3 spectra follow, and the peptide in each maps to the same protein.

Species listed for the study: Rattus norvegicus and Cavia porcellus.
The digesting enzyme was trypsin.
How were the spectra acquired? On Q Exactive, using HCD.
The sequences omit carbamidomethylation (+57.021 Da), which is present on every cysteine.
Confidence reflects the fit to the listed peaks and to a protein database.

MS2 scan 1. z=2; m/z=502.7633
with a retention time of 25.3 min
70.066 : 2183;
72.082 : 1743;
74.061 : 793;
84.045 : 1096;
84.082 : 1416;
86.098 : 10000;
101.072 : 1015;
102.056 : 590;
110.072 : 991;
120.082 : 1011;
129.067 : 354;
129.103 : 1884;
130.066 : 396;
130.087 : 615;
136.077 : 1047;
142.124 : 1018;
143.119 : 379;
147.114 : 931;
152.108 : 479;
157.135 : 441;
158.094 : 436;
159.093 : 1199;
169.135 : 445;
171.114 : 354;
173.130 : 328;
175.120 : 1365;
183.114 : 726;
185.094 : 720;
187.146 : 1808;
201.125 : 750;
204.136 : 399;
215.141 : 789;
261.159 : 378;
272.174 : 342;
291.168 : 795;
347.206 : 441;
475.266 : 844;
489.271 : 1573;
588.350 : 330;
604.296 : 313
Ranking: {"LTWDPTSGK": "secure"}
Identified fragments:
70.066 : 2183 = immonium P;
72.082 : 1743 = ?;
74.061 : 793 = immonium T;
84.045 : 1096 = ?;
84.082 : 1416 = immonium K-NH3;
86.098 : 10000 = immonium L/I;
101.072 : 1015 = ?;
102.056 : 590 = ?;
110.072 : 991 = ?;
120.082 : 1011 = ?;
129.067 : 354 = ?;
129.103 : 1884 = y1-H2O+;
130.066 : 396 = ?;
130.087 : 615 = y1-NH3+;
136.077 : 1047 = ?;
142.124 : 1018 = ?;
143.119 : 379 = ?;
147.114 : 931 = y1+;
152.108 : 479 = ?;
157.135 : 441 = ?;
158.094 : 436 = ?;
159.093 : 1199 = immonium W;
169.135 : 445 = ?;
171.114 : 354 = ?;
173.130 : 328 = ?;
175.120 : 1365 = ?;
183.114 : 726 = ?;
185.094 : 720 = ?;
187.146 : 1808 = a2+;
201.125 : 750 = ?;
204.136 : 399 = y2+;
215.141 : 789 = b2+;
261.159 : 378 = ?;
272.174 : 342 = ?;
291.168 : 795 = y3+;
347.206 : 441 = ?;
475.266 : 844 = ?;
489.271 : 1573 = y5+;
588.350 : 330 = ?;
604.296 : 313 = y6+

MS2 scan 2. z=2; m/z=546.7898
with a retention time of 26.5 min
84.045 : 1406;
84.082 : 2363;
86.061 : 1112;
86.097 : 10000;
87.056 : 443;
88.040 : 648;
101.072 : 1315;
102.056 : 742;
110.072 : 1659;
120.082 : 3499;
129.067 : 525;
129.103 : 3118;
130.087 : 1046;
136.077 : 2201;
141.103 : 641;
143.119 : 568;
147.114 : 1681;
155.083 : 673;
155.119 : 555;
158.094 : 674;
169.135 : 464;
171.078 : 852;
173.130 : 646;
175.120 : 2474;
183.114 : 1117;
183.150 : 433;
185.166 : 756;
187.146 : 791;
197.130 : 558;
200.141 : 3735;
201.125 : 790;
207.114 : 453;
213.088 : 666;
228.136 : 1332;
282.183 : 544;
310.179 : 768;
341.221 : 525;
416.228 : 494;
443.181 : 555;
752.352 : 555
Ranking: {"NLLPDTEYK": "secure"}
Identified fragments:
84.045 : 1406 = immonium E-H2O;
84.082 : 2363 = immonium K-NH3;
86.061 : 1112 = ?;
86.097 : 10000 = immonium L/I;
87.056 : 443 = a1+;
88.040 : 648 = immonium D;
101.072 : 1315 = ?;
102.056 : 742 = immonium E;
110.072 : 1659 = ?;
120.082 : 3499 = ?;
129.067 : 525 = ?;
129.103 : 3118 = y1-H2O+;
130.087 : 1046 = y1-NH3+;
136.077 : 2201 = immonium Y;
141.103 : 641 = ?;
143.119 : 568 = ?;
147.114 : 1681 = y1+;
155.083 : 673 = ?;
155.119 : 555 = ?;
158.094 : 674 = ?;
169.135 : 464 = ?;
171.078 : 852 = ?;
173.130 : 646 = ?;
175.120 : 2474 = ?;
183.114 : 1117 = ?;
183.150 : 433 = ?;
185.166 : 756 = ?;
187.146 : 791 = ?;
197.130 : 558 = ?;
200.141 : 3735 = a2+;
201.125 : 790 = ?;
207.114 : 453 = ?;
213.088 : 666 = PD internal;
228.136 : 1332 = b2+;
282.183 : 544 = ?;
310.179 : 768 = y2+;
341.221 : 525 = b3+;
416.228 : 494 = ?;
443.181 : 555 = PDTE internal;
752.352 : 555 = y6+

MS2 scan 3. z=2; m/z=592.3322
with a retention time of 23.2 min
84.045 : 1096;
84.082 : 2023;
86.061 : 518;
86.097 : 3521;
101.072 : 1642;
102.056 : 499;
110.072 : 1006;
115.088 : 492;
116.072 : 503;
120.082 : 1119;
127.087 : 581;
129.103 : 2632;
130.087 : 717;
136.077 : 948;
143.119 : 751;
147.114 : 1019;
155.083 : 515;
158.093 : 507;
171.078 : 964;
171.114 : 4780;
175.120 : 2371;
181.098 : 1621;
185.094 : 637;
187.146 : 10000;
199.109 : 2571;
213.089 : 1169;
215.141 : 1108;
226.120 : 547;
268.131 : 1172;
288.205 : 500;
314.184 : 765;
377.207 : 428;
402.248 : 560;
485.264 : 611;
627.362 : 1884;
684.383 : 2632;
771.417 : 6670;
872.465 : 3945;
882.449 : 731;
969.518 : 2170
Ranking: {"TLPTSGPQNLR": "secure"}
Identified fragments:
84.045 : 1096 = immonium Q-NH3;
84.082 : 2023 = ?;
86.061 : 518 = ?;
86.097 : 3521 = immonium L/I;
101.072 : 1642 = immonium Q;
102.056 : 499 = ?;
110.072 : 1006 = ?;
115.088 : 492 = ?;
116.072 : 503 = ?;
120.082 : 1119 = ?;
127.087 : 581 = GP-CO internal;
129.103 : 2632 = ?;
130.087 : 717 = ?;
136.077 : 948 = ?;
143.119 : 751 = ?;
147.114 : 1019 = ?;
155.083 : 515 = GP internal;
158.093 : 507 = y1-NH3+;
171.078 : 964 = ?;
171.114 : 4780 = PT-CO internal;
175.120 : 2371 = y1+;
181.098 : 1621 = PT-H2O internal;
185.094 : 637 = ?;
187.146 : 10000 = a2+;
199.109 : 2571 = PT internal;
213.089 : 1169 = ?;
215.141 : 1108 = b2+;
226.120 : 547 = PQ internal;
268.131 : 1172 = ?;
288.205 : 500 = y2+;
314.184 : 765 = y5++;
377.207 : 428 = y7-H2O++;
402.248 : 560 = y3+;
485.264 : 611 = y9++;
627.362 : 1884 = y5+;
684.383 : 2632 = y6+;
771.417 : 6670 = y7+;
872.465 : 3945 = y8+;
882.449 : 731 = ?;
969.518 : 2170 = y9+

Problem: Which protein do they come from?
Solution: Collagen alpha-1(XIV) chain (Col14a1, A6HRH1, Rattus norvegicus).